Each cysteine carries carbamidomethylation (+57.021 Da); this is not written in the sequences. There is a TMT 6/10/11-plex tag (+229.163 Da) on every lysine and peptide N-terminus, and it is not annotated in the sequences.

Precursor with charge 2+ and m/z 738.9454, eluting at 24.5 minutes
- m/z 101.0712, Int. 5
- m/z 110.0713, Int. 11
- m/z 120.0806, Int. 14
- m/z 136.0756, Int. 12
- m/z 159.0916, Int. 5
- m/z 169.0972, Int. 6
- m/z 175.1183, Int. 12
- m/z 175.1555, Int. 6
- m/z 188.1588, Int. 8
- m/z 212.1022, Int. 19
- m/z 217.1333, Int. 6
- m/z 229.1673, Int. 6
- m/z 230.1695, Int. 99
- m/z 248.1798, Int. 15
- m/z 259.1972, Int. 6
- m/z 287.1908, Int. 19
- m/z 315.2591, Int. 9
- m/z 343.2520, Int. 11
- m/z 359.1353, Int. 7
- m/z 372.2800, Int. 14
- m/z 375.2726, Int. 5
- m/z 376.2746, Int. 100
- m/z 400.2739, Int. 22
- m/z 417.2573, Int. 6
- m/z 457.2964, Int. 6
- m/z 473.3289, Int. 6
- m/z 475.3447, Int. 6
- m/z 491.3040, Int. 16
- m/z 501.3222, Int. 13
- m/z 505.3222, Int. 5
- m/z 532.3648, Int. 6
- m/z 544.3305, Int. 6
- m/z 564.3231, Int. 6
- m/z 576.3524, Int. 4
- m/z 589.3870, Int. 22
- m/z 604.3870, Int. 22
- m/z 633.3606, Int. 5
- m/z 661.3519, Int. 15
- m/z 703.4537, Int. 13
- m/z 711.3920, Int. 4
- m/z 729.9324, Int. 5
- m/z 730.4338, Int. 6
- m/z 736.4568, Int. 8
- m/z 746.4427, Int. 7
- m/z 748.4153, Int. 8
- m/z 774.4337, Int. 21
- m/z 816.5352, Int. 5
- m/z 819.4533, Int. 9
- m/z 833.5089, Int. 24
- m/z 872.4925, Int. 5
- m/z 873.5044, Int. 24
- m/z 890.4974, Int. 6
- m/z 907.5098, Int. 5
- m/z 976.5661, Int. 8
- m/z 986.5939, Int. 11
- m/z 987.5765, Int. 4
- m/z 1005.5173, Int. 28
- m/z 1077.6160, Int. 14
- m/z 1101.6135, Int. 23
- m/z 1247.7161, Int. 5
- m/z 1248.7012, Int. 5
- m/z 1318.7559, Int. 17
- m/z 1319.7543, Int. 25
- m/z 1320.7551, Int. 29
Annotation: {"y1 +K": 376.2746, "y2 +D": 491.3040, "y3 +I": 604.3870, "y4 +V": 703.4537, "y5 +L": 816.5352, "y6 +C": 976.5661, "y7 +T": 1077.6160, "b1 +G": 287.1908, "b2 +I": 400.2739, "b3 +T": 501.3222, "b4 +C": 661.3519, "b5 +L": 774.4337, "b6 +V": 873.5044, "b7 +I": 986.5939, "b8 +D": 1101.6135, "a1": 259.1972, "a2": 372.2800, "a3": 473.3289, "a4": 633.3606, "a5": 746.4427, "precursor-18^2": 729.9324, "precursor-17^2": 730.4338, "tag ion": 230.1695}
Possible identities: {"GITCLVIDK": "firm"}
Modified residues: only the fixed ones; Elemental formula: C60[13C]8H119N13[15N]2O18S; Intensity explained: 54%; Bonds covered: 8 of 8; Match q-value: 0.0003; Observed mass: 1475.876 Da

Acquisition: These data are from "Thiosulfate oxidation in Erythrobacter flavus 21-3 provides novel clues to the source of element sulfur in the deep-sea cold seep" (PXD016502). organism=Qipengyuania flava. Sample conditions: strain: 21-3; genome: CP032228; material: cells; genotype: wild type; medium: 2216E marine broth in artificial seawater. Digestion was done with trypsin. Precursors were fragmented using HCD; instrument: Q Exactive Plus.